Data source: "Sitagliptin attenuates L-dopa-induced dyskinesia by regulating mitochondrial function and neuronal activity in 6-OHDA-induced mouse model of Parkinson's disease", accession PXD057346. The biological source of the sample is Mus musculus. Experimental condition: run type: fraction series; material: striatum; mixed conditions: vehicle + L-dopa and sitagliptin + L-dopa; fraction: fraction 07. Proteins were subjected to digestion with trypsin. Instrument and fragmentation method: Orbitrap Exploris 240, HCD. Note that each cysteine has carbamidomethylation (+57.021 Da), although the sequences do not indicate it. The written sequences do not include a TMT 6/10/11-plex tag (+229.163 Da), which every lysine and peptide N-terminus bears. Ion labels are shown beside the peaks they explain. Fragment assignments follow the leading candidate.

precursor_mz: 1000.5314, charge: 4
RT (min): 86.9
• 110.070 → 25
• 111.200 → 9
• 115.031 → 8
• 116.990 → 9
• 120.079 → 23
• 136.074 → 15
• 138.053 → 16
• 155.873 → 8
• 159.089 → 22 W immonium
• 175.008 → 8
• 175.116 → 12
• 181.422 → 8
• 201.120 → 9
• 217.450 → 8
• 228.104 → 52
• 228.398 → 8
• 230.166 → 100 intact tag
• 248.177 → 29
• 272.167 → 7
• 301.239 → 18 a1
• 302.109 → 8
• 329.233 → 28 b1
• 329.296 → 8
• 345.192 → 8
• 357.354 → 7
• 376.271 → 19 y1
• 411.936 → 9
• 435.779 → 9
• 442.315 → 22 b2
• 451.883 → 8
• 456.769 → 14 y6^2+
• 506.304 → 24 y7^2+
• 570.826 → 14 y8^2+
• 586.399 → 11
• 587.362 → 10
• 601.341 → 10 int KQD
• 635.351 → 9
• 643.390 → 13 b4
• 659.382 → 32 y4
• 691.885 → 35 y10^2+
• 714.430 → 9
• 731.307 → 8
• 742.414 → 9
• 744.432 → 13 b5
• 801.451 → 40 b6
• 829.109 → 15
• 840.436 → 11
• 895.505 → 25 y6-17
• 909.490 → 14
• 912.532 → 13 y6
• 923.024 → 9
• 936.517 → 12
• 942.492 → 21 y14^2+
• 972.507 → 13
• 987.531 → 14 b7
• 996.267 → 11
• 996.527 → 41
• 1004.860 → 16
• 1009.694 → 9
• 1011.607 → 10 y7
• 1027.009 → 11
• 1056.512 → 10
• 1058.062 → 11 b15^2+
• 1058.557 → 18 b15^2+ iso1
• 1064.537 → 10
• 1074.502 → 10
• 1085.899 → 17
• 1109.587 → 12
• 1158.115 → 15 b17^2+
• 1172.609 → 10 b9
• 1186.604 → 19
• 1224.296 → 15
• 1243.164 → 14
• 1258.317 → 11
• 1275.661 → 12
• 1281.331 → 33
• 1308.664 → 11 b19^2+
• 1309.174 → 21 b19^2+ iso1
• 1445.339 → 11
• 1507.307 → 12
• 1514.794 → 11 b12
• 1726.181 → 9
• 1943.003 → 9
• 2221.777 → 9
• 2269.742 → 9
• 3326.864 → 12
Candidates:
1. VLSNTGWGQTQIKQDTVWDIEEVPRPEGK with an M+1 precursor (moderate, 70%)
2. VLSNTGWGQTQIKQ[Deamidated]DTVWDIEEVPRPEGK (very low, 15%)
Either deamidation, or the instrument picked a heavier isotope.
Species: Mus musculus; Precursor neutral mass: 3998.096 Da (M+1 peak)